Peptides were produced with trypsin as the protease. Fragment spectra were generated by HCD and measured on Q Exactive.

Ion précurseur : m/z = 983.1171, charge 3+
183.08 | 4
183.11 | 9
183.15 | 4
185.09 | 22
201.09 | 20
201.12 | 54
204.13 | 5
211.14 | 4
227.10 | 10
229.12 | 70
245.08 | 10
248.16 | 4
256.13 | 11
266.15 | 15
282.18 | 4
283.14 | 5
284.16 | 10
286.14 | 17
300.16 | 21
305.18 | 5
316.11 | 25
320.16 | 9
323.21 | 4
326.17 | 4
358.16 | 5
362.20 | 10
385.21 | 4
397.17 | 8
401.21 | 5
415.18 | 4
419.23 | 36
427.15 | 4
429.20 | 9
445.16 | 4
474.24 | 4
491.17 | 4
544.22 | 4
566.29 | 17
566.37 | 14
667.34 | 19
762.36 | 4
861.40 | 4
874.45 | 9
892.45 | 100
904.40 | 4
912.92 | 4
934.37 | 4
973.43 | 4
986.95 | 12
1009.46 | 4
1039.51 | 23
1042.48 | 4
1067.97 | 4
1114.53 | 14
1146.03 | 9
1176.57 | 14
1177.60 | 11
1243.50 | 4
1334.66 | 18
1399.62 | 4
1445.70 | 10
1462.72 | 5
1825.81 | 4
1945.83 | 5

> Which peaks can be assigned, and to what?
248.16	y2 +TK
305.18	y3 +G
362.20	y4 +G
419.23	y5 +G
566.29	y6 +F
667.34	y7 +T
892.45	y9 +PQ
1039.51	y10 +F
1176.57	y11 +H
1334.66	y13 +GT
1462.72	y14 +Q
1067.97	y18 2+
1146.03	y20 2+ +GV
229.12	b2 +VE
300.16	b3 +A
429.20	b4 +E
544.22	b5 +D
401.21	y5-H2O
874.45	y9-H2O
1445.70	y14-NH3
201.12	a2
183.08	EA-H2O internal
201.09	EA internal
245.08	ED internal
286.14	DLG internal
316.11	AED internal
320.16	GVY internal
358.16	EDL internal
385.21	DLGV internal
415.18	EDLG internal
445.16	EAED internal
474.24	FPQT internal

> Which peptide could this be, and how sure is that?
VEAEDLGVYYC(cam)WQGTHFPQTFGGGTK [99%]

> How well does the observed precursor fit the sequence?
The theoretical m/z is 983.1167, which gives an error of +0.4 ppm.

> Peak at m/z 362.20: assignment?
The ion observed at m/z 362.20 is y4. It represents the last 4 residues (GGTK), charge 1+.